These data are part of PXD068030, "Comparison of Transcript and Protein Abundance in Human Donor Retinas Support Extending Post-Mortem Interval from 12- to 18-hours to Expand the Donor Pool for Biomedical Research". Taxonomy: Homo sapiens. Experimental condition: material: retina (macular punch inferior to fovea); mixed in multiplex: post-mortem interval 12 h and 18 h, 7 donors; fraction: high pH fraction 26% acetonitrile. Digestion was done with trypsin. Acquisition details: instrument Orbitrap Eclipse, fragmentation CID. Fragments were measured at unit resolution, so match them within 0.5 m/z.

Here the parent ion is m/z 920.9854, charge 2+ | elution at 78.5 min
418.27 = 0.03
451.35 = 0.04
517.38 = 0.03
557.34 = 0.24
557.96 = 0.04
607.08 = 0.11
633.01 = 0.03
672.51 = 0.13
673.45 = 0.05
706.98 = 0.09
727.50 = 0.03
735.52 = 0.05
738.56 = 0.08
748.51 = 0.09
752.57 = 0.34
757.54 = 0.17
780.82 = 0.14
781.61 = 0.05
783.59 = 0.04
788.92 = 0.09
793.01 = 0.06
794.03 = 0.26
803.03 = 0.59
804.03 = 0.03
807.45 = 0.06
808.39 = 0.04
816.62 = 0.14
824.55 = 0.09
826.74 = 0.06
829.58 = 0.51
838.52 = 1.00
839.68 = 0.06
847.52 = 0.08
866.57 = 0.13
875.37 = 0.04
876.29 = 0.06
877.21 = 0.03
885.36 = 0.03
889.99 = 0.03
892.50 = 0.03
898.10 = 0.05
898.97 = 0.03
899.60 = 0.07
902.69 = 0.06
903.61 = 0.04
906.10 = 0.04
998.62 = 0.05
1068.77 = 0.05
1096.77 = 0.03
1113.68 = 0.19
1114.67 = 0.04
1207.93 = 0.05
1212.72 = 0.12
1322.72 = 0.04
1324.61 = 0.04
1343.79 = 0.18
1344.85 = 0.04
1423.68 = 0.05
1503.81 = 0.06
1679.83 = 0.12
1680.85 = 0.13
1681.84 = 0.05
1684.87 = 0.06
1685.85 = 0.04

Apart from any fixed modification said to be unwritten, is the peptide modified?
Yes, it bears a TMTpro tag on the N-terminus and carbamidomethylation on C10.

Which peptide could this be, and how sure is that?
[+304.2071]-LVRPEVDVMC[+57.0215]TAF
Confidence: 0.99

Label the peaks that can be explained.
- y(11), 1324.61
- y(12), 1423.68
- b(1), 418.27
- b(2), 517.38
- b(5), 899.60
- b(6), 998.62
- b(7), 1113.68
- b(7) 2+, 557.34
- b(8), 1212.72
- b(8) 2+, 607.08
- b(9), 1343.79
- b(9) 2+, 672.51
- b(10), 1503.81
- b(11) 2+, 803.03
- b(12) 2+, 838.52
- b(7)-NH3, 1096.77
- b(12)-H2O 2+, 829.58
- b(4)-H2O or b(10) 2+, 752.57
- b(7) 13C, 1114.67
- b(9) 13C, 1344.85

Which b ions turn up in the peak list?
b1, b2, b5, b6, b7, b8, b9, b10, b11 and b12.

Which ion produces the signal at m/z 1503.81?
The m/z 1503.81 peak is b(10), meaning the first 10 residues (LVRPEVDVMC), charge 1+.

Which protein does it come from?
Albumin (ALB, P02768), residues 139 to 151.